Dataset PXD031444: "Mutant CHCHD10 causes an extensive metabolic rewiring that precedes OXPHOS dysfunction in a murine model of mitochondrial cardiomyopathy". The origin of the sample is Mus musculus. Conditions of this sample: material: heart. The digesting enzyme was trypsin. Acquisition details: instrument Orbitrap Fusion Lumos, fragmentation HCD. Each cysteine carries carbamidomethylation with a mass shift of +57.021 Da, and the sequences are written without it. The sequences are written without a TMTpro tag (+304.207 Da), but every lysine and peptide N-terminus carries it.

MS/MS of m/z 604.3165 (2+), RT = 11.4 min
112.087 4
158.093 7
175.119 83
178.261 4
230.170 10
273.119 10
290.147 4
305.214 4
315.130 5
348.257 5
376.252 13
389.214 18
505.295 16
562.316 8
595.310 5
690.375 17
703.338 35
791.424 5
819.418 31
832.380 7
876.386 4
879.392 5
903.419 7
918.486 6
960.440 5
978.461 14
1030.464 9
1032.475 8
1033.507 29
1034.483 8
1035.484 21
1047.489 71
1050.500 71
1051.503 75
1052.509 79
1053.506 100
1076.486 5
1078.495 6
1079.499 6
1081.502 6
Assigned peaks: y1 at 175.119; y2 at 290.147; y3 at 389.214; y6 at 703.338; y7 at 832.380; b1 at 376.252; b2 at 505.295; b3 at 562.316; b4 at 690.375; b5 at 819.418; b6 at 918.486; b7 at 1033.507; y1-NH3 at 158.093; y2-NH3 at 273.119; a1 at 348.257; a5 at 791.424; precursor-H2O++ at 595.310; int. EGQ at 315.130; immonium R-NH3 at 112.087; intact tag at 305.214
Match: AEGQEVDR
P(correct): 99%
Close rivals: none
Formula: C43[13C]7H83N13[15N]2O19 | Intensity explained: 38% | Bonds covered: 7 of 7 | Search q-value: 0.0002 | Source protein: Caveolae-associated protein 4 (Cavin4, A2AMM0) | Protein's organism: Mus musculus